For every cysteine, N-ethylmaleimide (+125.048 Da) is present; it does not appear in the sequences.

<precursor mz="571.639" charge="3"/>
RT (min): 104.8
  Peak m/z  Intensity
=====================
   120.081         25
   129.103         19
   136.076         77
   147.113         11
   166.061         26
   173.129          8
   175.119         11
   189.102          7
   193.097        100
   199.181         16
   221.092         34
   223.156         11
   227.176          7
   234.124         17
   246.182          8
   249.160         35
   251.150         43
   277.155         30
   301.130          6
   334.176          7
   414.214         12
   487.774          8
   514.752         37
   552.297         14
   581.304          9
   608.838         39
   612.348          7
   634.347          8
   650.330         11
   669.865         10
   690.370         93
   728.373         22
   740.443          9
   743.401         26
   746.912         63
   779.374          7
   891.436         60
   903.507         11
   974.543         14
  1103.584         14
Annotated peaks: y1-H2O+ = 129.103, Imm-Y = 136.076, y1+ = 147.113, a2+ = 193.097, b2+ = 221.092, y2+ = 246.182, internal YI-CO = 249.160, internal YI = 277.155, b3+ = 334.176, y8++ = 487.774, y9++ = 552.297, y10++ = 608.838, y5+ = 612.348, y11++ = 690.370, y6+ = 740.443, y12++ = 746.912, y7+ = 903.507, y8+ = 974.543, y9+ = 1103.584
Best hit: GYIYLEAYKQTHVK, 0.99
Modifications: none
Monoisotopic mass: 1711.8934 Da
Explained intensity: 61%
Bond coverage: 10 of 13
From protein: Transcription elongation factor SPT5 (Spt5, Q9V460)
Residues: 260-273

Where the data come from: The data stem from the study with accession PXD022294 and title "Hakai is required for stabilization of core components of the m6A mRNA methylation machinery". The sample originates from Drosophila melanogaster. Sample details: strain: S2R+; material: cells; genotype: control knockdown (lacZ dsRNA). Protease used: trypsin. The instrument in this experiment was Q Exactive Plus; ions were fragmented by HCD.